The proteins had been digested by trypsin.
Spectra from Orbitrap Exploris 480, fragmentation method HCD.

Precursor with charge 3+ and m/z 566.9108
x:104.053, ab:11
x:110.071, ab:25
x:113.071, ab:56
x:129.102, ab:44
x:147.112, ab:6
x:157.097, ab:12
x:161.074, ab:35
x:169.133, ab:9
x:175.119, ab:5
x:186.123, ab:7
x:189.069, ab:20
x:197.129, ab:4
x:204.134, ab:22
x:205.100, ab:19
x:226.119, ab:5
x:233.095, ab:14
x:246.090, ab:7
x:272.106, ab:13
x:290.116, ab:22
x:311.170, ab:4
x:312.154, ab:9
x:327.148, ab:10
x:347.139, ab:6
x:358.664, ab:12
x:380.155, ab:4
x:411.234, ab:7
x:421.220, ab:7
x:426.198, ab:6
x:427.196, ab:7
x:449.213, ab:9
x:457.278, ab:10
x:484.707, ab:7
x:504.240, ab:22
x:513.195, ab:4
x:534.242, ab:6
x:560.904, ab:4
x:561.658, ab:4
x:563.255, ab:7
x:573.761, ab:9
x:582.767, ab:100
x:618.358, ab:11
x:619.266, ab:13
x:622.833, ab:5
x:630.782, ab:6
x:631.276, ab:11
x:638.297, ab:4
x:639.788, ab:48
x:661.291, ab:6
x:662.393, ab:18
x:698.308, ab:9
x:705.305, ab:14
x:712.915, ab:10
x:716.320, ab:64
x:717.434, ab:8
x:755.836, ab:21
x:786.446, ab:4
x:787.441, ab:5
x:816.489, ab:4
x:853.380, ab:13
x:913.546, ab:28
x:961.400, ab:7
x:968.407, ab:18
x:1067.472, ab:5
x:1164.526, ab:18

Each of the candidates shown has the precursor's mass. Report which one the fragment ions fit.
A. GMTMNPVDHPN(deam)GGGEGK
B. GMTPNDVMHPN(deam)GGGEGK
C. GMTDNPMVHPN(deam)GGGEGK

Best fit: A
The number of matched b and y ions is 19 for A, 12 for B and 12 for C.

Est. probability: 0.99
Matched peaks: Imm-M (104.053); Imm-H (110.071); y1-H2O (129.102); y1 (147.112); a2 (161.074); PV-CO internal (169.133); y2-H2O (186.123); b2 (189.069); PV internal (197.129); y2 (204.134); MT-CO internal (205.100); MT internal (233.095); MN internal (246.090); b3-H2O (272.106); b3 (290.116); NPV internal (311.170); PVD internal (312.154); TMN internal (347.139); y8++ (358.664); NPVD internal (426.198); y9++ (427.196); PVDH internal (449.213); y10++ (484.707); y6 (504.240); PN(deam)GGGE internal (513.195); y11++ (534.242); p-H2O+++ (560.904); y12-H2O++ (573.761); y12++ (582.767); y7 (619.266); y13-H2O++ (630.782); y13-NH3++ (631.276); y13++ (639.788); PVDHPN(deam) internal (661.291); y8-H2O (698.308); y14++ (705.305); y8 (716.320); y15++ (755.836); y9 (853.380); y10 (968.407); y11 (1067.472); y12 (1164.526)